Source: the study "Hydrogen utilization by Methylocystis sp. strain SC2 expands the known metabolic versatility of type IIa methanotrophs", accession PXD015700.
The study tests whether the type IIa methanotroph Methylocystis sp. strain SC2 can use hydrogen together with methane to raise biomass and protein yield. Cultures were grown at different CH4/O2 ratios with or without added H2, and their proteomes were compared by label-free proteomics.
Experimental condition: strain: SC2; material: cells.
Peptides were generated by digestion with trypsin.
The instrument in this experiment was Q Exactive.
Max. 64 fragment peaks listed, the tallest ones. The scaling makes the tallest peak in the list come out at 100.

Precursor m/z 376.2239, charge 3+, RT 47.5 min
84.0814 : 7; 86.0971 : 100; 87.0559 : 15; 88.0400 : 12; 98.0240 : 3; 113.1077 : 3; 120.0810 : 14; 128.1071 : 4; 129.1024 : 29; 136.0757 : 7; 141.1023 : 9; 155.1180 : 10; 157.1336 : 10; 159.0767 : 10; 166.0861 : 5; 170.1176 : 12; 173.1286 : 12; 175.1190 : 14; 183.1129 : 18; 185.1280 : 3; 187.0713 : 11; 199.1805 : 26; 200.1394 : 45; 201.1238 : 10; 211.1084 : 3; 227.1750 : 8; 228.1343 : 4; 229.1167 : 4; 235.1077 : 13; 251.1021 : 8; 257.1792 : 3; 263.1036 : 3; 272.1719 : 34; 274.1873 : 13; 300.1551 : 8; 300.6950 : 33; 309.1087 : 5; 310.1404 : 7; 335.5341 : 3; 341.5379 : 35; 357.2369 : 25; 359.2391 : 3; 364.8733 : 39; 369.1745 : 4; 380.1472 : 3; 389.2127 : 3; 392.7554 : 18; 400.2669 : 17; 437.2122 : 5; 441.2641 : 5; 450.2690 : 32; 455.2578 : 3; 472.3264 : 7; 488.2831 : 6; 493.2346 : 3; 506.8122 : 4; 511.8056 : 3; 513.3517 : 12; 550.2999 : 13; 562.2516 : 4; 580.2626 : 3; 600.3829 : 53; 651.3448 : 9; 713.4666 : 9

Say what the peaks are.
  84.0814 imm K-17
  86.0971 imm L/I
  87.0559 a1
  88.0400 imm D
  157.1336 int. AI-28
  159.0767 int. DA-28
  173.1286 int. IS-28
  175.1190 y1
  183.1129 int. IS-18
  185.1280 int. AI
  187.0713 int. DA
  200.1394 a2
  201.1238 int. IS
  211.1084 b2-17
  228.1343 b2
  229.1167 int. LD
  257.1792 y4(2+)
  272.1719 y2
  300.1551 int. LDA
  300.6950 y5(2+)
  357.2369 y6(2+)
  392.7554 y7(2+)
  400.2669 y3
  441.2641 y8-18(2+)
  450.2690 y8(2+)
  506.8122 y9(2+)
  513.3517 y4
  600.3829 y5
  713.4666 y6

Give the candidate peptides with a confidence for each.
NLDAISLKPR [99%]